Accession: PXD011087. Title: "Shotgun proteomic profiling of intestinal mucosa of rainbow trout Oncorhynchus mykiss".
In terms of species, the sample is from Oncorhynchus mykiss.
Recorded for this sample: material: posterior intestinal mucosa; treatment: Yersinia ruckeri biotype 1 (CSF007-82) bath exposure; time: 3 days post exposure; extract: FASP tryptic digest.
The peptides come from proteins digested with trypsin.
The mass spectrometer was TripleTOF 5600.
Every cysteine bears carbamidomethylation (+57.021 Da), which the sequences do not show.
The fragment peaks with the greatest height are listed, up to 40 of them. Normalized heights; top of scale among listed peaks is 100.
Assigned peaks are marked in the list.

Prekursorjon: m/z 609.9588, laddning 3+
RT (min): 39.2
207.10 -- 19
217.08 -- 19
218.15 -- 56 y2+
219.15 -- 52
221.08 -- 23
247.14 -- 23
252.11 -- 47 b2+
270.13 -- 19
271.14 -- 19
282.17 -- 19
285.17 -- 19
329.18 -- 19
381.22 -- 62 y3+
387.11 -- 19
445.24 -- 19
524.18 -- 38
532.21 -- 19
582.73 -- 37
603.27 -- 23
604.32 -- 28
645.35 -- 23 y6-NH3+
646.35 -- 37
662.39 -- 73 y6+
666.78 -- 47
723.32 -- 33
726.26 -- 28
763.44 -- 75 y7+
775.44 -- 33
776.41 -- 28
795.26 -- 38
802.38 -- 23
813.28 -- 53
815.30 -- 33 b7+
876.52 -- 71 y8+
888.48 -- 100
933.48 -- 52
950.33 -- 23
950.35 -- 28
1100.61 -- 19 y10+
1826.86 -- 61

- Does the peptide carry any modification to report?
  No, none to report.

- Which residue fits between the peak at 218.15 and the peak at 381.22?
  Observed difference: 163.07. Matching residue: tyrosine (Y). Residue mass: 163.06.

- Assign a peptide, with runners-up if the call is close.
  HNNCMASHLTPAIYAK
Confidence in the match: firm